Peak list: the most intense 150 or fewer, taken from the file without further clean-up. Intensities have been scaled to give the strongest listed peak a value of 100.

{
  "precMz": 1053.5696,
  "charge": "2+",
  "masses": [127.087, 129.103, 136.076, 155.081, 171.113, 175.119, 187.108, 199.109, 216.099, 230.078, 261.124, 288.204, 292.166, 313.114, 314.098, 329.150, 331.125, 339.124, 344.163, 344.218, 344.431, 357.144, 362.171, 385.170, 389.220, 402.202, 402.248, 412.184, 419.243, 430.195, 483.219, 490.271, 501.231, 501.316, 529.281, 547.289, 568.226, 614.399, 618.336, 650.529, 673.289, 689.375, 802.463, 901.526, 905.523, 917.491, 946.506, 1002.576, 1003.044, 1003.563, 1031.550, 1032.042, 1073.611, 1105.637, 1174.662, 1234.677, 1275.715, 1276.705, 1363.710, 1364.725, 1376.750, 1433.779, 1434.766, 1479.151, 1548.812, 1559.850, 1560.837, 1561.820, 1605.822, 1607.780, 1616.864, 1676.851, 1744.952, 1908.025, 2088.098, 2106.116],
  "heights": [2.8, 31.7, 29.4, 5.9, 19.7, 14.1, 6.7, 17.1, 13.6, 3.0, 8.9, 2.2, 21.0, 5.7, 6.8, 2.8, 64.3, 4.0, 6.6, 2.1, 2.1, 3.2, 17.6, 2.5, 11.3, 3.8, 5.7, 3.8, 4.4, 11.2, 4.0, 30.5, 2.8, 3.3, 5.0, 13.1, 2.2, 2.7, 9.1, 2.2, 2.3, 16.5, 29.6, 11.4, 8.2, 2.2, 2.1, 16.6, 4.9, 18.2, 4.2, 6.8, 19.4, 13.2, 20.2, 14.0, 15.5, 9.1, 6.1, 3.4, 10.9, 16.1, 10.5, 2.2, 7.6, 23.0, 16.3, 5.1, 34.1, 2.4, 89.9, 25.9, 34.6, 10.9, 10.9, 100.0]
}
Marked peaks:
| m/z | ion |
|---|---|
| 2106.116 | precursor |
| 1616.864 | y15 |
| 1744.952 | y16 |
| 1605.822 | b14 |
| 490.271 | b4 |
| 136.076 | imm. Y |
| 1559.850 | y14 |
| 292.166 | internal YK |
| 171.113 | a2 |
| 362.171 | b3 |
| 199.109 | b2 |
| 175.119 | y1 |
| 1234.677 | y11 |
| 1105.637 | y10 |
| 547.289 | b5 |
| 389.220 | internal PYK |
| 1908.025 | y17 |
| 261.124 | internal PY |
| 905.523 | y8 |
| 344.163 | b3-H2O |
| 1363.710 | y12 |
| 155.081 | internal GP |
| 402.248 | y4 |
| 529.281 | b5-H2O |
| 1003.044 | y18 2+ |
| 1364.725 | y12 M+1 |
| 501.316 | y5 |
| 127.087 | internal GP-CO |
| 614.399 | y6 |
| 288.204 | y2 |
Call: TPYKGPVEETVYQLVGGLR - near certain, 99%
Mods: none
Monoisotopic mass: 2105.1157 Da
Protein match: Inosine-5'-monophosphate dehydrogenase (guaB, P21879)
Location: 422-440
Taxon: Bacillus subtilis

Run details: Organism: Bacillus subtilis subsp. subtilis str. 168. Recorded for this sample: strain: 168. Enzyme used for proteolysis: trypsin. Which instrument? Q Exactive.